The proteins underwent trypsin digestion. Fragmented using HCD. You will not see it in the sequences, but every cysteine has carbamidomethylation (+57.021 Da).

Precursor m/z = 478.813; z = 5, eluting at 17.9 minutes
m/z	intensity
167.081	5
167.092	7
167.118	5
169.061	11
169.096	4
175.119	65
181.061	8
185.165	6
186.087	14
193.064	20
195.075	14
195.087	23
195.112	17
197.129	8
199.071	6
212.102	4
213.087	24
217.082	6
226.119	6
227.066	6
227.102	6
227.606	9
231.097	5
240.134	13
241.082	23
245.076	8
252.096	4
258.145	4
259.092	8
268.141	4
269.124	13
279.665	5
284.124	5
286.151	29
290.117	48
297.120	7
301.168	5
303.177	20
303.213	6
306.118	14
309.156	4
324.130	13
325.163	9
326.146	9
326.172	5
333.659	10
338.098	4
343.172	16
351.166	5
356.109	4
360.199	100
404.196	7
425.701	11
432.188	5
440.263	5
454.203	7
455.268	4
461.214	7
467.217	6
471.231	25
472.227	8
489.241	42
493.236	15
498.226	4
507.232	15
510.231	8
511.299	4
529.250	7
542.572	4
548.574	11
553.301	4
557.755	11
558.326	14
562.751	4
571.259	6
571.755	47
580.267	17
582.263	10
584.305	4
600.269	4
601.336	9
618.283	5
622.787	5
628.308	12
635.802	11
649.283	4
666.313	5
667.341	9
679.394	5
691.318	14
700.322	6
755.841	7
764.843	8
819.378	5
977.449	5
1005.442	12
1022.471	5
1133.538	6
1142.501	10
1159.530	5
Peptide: HGEWRPSYEKEEDEEEGQR
Reliability: 99%
PTMs: none
Elemental formula: C100H144N30O39
Theoretical neutral mass: 2389.0207 Da
Matched intensity: 57%
Bonds covered: 15 of 18
Observed mass: 2389.029 Da
Order taken from the database: H1-G2, W4-R5, P6-S7
Labelled peaks: 360.199 y3; 175.119 y1; 571.755 b9 2+; 489.241 y4; 286.151 y2-NH3; 471.231 y4-H2O; 241.082 internal EE-H2O; 195.087 b2; 303.177 y2; 343.172 y3-NH3; 507.232 b8 2+; 306.118 b3-H2O; 691.318 b11-H2O 2+; 186.087 internal GQ; 240.134 internal EK-H2O; 324.130 b3; 425.701 b7 2+; 635.802 b10 2+; 548.574 b13 3+; 1142.501 b9; 333.659 b5 2+; 245.076 internal ED; 764.843 b12 2+; 259.092 internal EE; 472.227 internal EWR; 510.231 b12 3+; 755.841 b12-H2O 2+; 167.092 a2; 529.250 internal GEWR; 467.217 b11 3+; 227.066 internal ED-H2O; 217.082 internal ED-CO; 700.322 b11 2+; 618.283 y5; 666.313 b5; 231.097 internal EE-CO; 649.283 b5-NH3; 498.226 b8-H2O 2+; 258.145 internal EK; 562.751 b9-H2O 2+; 600.269 y5-H2O